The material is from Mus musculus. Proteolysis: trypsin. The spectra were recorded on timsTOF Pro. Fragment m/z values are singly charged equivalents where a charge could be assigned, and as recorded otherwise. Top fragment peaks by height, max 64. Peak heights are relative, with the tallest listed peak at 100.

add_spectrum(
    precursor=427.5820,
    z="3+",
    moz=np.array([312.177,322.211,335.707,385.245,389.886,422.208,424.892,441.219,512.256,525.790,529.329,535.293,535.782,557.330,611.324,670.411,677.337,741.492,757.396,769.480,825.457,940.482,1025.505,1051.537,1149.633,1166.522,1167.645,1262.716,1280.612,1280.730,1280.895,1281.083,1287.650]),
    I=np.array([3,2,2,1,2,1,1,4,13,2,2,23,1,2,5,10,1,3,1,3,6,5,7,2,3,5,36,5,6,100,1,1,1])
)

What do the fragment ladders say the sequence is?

The 3+ precursor ion, m/z 427.5820, has neutral mass 1279.724 Da.

The y series goes from the C-terminus, and its starting value is water plus a proton (19.018):
y2 312.177: +293.159 = a gap that may be H + R (this step gives no order)
y3 441.219: +129.042 = E
y4 512.256: +71.037 = A
y5 611.324: +99.068 = V
y(n) 825.457: +214.133 = a gap that may be L/I + T (this step gives no order)
y(n) 940.482: +115.025 = D
y(n) 1167.645: +227.163 = a gap that may be K + V (this step gives no order)
The last y ion falls 113.09 short of MH+, which corresponds to L/I

The b series is read from the N-terminus and starts from a proton (1.007):
b(n) 670.411: +669.404 = a gap, not read here
b(n) 769.480: +99.069 = V

These singly charged ions give only part of the sequence: L<gap 227.163>D<gap 214.133>VAE<gap 293.159>. L stands for leucine or isoleucine, which have the same mass.

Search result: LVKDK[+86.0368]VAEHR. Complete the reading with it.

227.163 Da is VK, whose residues add up to 227.163.
214.133 Da is K[+86.0368], whose residues add up to 214.132.
293.159 Da is HR, whose residues add up to 293.160.
Its calculated mass is 1279.725 Da, and the precursor gives 1279.724.

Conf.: 90%
Fragment ions: y2 at 312.177; b5²⁺ at 335.707; b6²⁺ at 385.245; y9³⁺ at 389.886; y3 at 441.219; y4 at 512.256; y8-H2O²⁺ at 525.790; int VKDK[+86.0368] at 557.330; y5 at 611.324; b5 at 670.411; b6 at 769.480; y6 at 825.457; y7 at 940.482; y9-H2O at 1149.633; y9 at 1167.645; p at 1280.730